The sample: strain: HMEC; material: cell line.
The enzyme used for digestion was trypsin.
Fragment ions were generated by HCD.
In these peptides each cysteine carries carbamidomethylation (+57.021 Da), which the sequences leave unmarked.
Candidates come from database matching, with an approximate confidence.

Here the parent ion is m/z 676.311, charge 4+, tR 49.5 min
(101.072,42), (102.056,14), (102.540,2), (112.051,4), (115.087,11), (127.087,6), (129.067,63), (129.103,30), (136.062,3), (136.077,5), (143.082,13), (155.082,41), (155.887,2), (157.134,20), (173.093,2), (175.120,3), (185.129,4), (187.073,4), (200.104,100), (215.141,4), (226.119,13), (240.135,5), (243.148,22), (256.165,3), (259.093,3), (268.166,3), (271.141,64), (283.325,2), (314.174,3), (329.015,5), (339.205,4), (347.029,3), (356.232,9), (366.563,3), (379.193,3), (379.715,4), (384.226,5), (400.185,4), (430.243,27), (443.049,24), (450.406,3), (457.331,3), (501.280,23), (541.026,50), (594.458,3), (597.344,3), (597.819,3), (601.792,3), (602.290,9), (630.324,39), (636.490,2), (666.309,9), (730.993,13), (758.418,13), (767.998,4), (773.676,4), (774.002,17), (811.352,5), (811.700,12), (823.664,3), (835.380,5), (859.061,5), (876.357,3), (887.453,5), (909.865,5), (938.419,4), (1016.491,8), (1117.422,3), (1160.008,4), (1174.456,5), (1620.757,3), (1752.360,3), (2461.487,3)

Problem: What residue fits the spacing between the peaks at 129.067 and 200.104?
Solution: gap=71.037; residue=alanine (A); residue mass=71.037

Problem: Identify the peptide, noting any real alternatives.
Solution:
- GAAAIEAEDREEEEGEEEKEAPTGR (0.99)

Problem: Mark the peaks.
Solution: y1 = 175.120, y4 = 430.243, y5 = 501.280, y6 = 630.324, y7 = 758.418, y7++ = 379.715, y8 = 887.453, y9 = 1016.491, y11++ = 601.792, y12++ = 666.309, y20++ = 1160.008, y20+++ = 773.676, b2 = 129.067, b3 = 200.104, b4 = 271.141, b5 = 384.226, a2 = 101.072, a4 = 243.148, a5 = 356.232, int(AA-CO) = 115.087, int(AA) = 143.082, int(AI-CO) = 157.134, int(AI) = 185.129, int(EG) = 187.073, int(AAI) = 256.165, int(EE) = 259.093, int(AIE) = 314.174, Imm-E = 102.056

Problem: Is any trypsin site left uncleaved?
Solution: missed=2; after R10 and K19.

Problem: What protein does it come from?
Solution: Piezo-type mechanosensitive ion channel component 1 (PIEZO1, Q92508), residues 1885 to 1909.

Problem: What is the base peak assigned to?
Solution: The peak at m/z 200.104 is the ion b3, which here means the first 3 residues (GAA), charge 1+.